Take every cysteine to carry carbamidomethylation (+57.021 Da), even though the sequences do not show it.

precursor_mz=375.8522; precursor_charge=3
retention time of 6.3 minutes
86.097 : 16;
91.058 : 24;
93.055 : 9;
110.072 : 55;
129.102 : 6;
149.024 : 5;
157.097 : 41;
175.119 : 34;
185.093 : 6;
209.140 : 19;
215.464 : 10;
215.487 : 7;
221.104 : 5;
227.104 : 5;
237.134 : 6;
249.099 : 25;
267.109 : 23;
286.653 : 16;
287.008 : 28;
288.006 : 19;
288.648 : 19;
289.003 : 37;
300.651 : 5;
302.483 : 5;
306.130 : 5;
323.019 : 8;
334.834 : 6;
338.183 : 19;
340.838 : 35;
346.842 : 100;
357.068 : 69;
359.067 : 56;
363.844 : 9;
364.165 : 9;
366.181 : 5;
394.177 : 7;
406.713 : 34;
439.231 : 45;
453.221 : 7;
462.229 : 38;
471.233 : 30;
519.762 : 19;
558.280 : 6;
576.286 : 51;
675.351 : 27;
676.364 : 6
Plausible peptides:
* SPEHVHTYR (secure)
Molecular formula: C49H72N16O15 | Precursor error: -1.4 ppm | Share of listed intensity explained: 60% | Bond coverage: 8 of 8 | Neutral mass: 1124.535 Da
Interpreted peaks: 346.842 (y(8) 3+) | 110.072 (immonium H) | 576.286 (y(4)) | 439.231 (y(3)) | 157.097 (a(2)) | 462.229 (y(7)-H2O 2+) | 406.713 (y(6) 2+) | 175.119 (y(1)) | 471.233 (y(7) 2+) | 675.351 (y(5)) | 249.099 (int(EH-H2O)) | 267.109 (int(EH)) | 519.762 (y(8) 2+) | 209.140 (int(HV-CO)) | 338.183 (y(2)) | 288.648 (y(4) 2+) | 364.165 (int(PEH)) | 558.280 (y(4)-H2O) | 237.134 (int(HV)) | 185.093 (b(2)) | 227.104 (int(PE))

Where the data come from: The sample originates from Frankia alni ACN14a. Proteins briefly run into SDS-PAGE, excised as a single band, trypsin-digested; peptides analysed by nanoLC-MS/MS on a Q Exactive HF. Recorded for this sample: strain: ACN14a. Protein cleavage by trypsin.